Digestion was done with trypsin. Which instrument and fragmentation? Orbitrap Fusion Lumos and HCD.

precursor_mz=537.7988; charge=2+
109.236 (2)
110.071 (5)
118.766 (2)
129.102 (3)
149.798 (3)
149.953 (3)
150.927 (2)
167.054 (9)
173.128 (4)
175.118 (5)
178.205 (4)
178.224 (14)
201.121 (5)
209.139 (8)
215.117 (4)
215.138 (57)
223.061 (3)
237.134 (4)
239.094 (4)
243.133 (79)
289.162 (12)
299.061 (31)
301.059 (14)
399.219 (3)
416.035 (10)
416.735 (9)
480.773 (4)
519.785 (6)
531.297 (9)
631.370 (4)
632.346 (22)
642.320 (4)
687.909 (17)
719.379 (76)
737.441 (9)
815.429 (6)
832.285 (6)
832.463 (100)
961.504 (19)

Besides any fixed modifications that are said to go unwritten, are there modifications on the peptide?
Yes. Reportable: a diglycine remnant of ubiquitin on K6.

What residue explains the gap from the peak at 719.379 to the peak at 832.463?
A residue mass of 113.084, that of leucine or isoleucine (L/I), matches the observed gap of 113.084.

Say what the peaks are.
m/z 175.12: y1 +R
m/z 289.16: y2 +N
m/z 531.30: y3 +K[+114.0429]
m/z 632.35: y4 +T
m/z 719.38: y5 +S
m/z 832.46: y6 +L
m/z 416.74: y6(2+)
m/z 961.50: y7 +E
m/z 243.13: b2 +LE
m/z 815.43: y6-NH3
m/z 215.14: a2
m/z 173.13: int(LS-CO)
m/z 201.12: int(LS)

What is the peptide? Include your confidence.
LELSTK[+114.0429]NR
Probability correct: 99%